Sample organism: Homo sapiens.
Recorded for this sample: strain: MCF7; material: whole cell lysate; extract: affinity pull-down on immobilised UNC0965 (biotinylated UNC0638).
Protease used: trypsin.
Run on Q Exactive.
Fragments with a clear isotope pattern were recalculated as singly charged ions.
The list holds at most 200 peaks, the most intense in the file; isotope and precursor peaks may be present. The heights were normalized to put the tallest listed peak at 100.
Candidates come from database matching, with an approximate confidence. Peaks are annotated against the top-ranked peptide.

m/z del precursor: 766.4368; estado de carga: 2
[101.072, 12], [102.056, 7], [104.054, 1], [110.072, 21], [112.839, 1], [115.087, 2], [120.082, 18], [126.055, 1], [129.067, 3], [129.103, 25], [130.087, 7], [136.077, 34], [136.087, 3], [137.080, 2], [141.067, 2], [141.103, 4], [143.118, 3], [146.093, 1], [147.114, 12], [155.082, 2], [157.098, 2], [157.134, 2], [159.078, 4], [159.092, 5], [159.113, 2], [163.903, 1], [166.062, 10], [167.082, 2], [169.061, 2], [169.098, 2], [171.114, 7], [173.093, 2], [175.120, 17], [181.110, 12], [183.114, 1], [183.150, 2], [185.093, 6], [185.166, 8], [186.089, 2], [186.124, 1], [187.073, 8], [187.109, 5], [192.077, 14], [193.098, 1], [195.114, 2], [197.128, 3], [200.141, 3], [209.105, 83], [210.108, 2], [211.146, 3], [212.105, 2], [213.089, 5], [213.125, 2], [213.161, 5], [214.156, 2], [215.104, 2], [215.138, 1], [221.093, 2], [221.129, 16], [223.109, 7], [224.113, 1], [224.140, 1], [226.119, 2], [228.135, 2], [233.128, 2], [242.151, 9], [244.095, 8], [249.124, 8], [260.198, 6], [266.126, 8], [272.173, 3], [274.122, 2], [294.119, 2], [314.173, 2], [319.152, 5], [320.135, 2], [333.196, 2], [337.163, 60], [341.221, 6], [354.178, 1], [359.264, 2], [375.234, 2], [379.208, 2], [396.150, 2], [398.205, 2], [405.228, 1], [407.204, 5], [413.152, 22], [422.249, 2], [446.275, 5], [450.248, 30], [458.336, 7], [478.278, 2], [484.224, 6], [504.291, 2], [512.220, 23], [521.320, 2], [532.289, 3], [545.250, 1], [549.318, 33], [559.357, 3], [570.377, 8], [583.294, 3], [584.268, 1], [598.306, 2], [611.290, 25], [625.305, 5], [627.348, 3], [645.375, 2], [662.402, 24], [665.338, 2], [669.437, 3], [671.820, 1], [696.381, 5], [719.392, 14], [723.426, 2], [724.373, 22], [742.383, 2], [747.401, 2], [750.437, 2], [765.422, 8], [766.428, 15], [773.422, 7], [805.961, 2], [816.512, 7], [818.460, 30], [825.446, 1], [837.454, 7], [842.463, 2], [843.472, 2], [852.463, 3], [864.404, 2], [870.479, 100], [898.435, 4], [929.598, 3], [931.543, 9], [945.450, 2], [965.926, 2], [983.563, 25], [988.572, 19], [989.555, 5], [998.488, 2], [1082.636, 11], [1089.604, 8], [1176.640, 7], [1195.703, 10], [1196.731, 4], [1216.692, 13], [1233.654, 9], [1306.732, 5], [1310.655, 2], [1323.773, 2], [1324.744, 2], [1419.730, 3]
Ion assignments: 147.114 y1 +K, 260.198 y2 +I, 359.264 y3 +V, 458.336 y4 +V, 773.422 y7 +PCD, 870.479 y8 +P, 983.563 y9 +L, 1082.636 y10 +V, 1195.703 y11 +L, 1323.773 y12 +Q, 209.105 b2 +AH, 337.163 b3 +Q, 450.248 b4 +L, 549.318 b5 +V, 662.402 b6 +L, 129.103 y1-H2O, 130.087 y1-NH3, 852.463 y8-H2O, 319.152 b3-H2O, 320.135 b3-NH3, 532.289 b5-NH3, 645.375 b6-NH3, 181.110 a2, 521.320 a5, 183.150 int. LP-CO, 185.166 int. LV-CO, 187.109 int. DV-CO, 195.114 int. PP, 211.146 int. LP, 213.161 int. LV, 214.156 int. QL-CO, 215.104 int. DV, 242.151 int. QL, 266.126 int. HQ, 314.173 int. DVV, 341.221 int. QLV, 379.208 int. HQL, 413.152 int. PPCD, 478.278 int. HQLV, 512.220 int. PPCDV, 611.290 int. PPCDVV, 101.072 Q immonium, 110.072 H immonium, 210.108 b2 isotope
Call: AHQLVLPPCDVVIK
Confidence: very strong, 99%
Other candidates: none found
Formula: C70H118N18O18S
Backbone bonds with an ion: 10 of 13
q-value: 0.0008
Observed mass: 1530.859 Da
Order taken from the database: A1-H2, P8-D10